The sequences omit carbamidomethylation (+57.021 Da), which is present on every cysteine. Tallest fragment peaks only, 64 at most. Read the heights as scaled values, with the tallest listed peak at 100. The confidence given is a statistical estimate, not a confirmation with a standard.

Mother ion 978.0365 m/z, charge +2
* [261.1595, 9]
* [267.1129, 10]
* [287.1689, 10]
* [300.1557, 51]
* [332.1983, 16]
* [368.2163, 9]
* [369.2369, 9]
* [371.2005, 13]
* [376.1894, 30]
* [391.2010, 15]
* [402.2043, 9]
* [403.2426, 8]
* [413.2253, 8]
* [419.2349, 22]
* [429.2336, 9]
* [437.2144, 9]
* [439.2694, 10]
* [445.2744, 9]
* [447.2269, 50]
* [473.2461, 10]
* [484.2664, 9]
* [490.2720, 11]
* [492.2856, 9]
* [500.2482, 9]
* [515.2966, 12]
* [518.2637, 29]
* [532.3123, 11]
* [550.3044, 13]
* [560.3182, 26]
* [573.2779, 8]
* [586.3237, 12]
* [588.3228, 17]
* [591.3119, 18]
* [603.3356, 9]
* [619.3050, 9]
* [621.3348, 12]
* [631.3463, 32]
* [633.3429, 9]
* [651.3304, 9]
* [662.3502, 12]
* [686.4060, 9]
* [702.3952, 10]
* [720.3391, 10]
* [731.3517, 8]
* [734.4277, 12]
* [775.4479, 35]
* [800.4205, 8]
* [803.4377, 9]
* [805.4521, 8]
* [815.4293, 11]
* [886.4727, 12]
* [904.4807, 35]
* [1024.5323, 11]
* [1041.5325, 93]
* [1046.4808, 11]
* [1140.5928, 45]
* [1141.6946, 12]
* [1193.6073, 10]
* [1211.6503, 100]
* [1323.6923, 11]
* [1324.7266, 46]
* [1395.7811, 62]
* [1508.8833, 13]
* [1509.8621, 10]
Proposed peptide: ALDFLAIAVHELASISER (very high, 99%)
Mods: none
Matched intensity: 66%
Cleavages seen: 12 of 17
Stretches of unproven order: A1-D3, S14-I15, S16-R18
Labelled peaks:
m/z 261.1595: int FL
m/z 267.1129: int HE
m/z 300.1557: b3
m/z 332.1983: int FLA
m/z 376.1894: int LDF
m/z 391.2010: y3
m/z 419.2349: a4
m/z 437.2144: int AVHE
m/z 447.2269: b4
m/z 532.3123: a5
m/z 560.3182: b5
m/z 591.3119: y5
m/z 631.3463: b6
m/z 662.3502: y6
m/z 775.4479: y7
m/z 886.4727: y8-18
m/z 904.4807: y8
m/z 1024.5323: y9-17
m/z 1041.5325: y9
m/z 1140.5928: y10
m/z 1193.6073: y11-18
m/z 1211.6503: y11
m/z 1324.7266: y12
m/z 1395.7811: y13
m/z 1508.8833: y14
m/z 1509.8621: y14 M+1

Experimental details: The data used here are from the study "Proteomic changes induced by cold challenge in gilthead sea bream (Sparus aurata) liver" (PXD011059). Sampled organism(s): Sparus aurata. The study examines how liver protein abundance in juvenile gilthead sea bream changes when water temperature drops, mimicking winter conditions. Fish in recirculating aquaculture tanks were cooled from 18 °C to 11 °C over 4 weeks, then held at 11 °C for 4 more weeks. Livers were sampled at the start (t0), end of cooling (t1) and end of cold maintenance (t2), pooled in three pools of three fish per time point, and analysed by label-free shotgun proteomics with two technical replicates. Recorded for this sample: material: liver (pool of three fish); time: t0 (start, 18 °C); medium: experimental feed formulation; setting: recirculating aquaculture system tanks; extract: urea/thiourea/CHAPS protein extract, filter-aided tryptic digest. Digestion protease: trypsin. The data come from Q-Tof Ultima.